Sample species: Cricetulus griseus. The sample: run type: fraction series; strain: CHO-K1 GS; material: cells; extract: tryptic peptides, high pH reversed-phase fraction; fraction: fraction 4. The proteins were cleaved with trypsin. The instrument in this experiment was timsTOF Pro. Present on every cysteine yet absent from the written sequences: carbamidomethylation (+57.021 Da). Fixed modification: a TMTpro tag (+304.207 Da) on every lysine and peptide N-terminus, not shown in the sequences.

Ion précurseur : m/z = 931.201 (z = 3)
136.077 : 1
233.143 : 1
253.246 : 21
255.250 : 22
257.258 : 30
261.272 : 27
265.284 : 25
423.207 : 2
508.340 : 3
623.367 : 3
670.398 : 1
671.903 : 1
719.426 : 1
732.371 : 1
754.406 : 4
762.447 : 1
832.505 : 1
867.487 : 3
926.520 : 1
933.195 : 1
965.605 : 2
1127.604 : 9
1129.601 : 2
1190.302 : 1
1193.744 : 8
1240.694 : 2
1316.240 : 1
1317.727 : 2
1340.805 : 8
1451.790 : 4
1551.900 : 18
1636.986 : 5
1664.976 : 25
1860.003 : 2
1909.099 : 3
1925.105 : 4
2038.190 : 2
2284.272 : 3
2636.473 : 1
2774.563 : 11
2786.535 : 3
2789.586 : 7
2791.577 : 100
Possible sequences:
1) KLDLDFPNLPYLMDGK	almost certain
Elemental formula: C111[13C]21H210N22[15N]6O34S | Calculated mass: 2790.5812 Da | Matched intensity: 54% | Order not shown by the fragments: K1-D5, P10-Y11, G15-K16
Fragment matches:
  136.077 Imm-Y
  508.340 y2
  623.367 y3
  719.426 b7²⁺
  754.406 y4
  867.487 y5
  1127.604 y7
  1193.744 b5
  1240.694 y8
  1340.805 b6
  1451.790 y10
  1551.900 b8
  1636.986 a9
  1664.976 b9
  1925.105 b11
  2038.190 b12
  2284.272 b14
  2791.577 precursor